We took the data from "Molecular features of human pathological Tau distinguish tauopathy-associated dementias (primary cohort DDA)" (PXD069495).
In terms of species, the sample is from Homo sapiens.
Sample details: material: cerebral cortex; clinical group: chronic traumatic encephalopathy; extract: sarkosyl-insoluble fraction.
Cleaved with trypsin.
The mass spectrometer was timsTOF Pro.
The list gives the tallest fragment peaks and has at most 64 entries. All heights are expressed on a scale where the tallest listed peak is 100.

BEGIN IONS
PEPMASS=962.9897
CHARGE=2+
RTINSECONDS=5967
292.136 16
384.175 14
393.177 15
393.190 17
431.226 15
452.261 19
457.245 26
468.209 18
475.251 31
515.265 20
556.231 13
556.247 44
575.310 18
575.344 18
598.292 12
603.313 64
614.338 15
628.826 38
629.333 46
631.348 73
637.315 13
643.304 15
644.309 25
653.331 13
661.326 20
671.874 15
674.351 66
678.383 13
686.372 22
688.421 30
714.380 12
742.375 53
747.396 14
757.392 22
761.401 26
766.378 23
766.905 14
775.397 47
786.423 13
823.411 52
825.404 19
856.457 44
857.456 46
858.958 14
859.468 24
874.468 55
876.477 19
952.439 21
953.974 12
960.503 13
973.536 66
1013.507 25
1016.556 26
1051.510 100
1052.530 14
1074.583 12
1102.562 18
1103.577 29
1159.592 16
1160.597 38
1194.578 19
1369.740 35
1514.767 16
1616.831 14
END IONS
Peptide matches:
1. LGDFGLATVVEGPLYTVC[Propionamide] [high, 99%]
Error: -0.2 ppm
Explained intensity: 48%
Bonds covered: 10 of 17
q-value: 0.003
Observed mass: 1923.965 Da
Specificity: one end was not made by the enzyme
Residues whose order the peaks leave open: L1-L6, P13-L14, V17-C18
Ion assignments:
- y2, 292.136
- y3, 393.177
- y4, 556.247
- y6, 766.378
- y7, 823.411
- y8, 952.439
- y9, 1051.510
- b6, 603.313
- b7, 674.351
- b8, 775.397
- b9, 874.468
- b10, 973.536
- b11, 1102.562
- b12, 1159.592
- b14, 1369.740
- b8-H2O, 757.392
- b9-H2O, 856.457
- b15-H2O, 1514.767
- a11, 1074.583
- parent-H2O²⁺, 953.974
- internal GPLY, 431.226
- internal PLYT, 475.251
- b9-H2O 13C, 857.456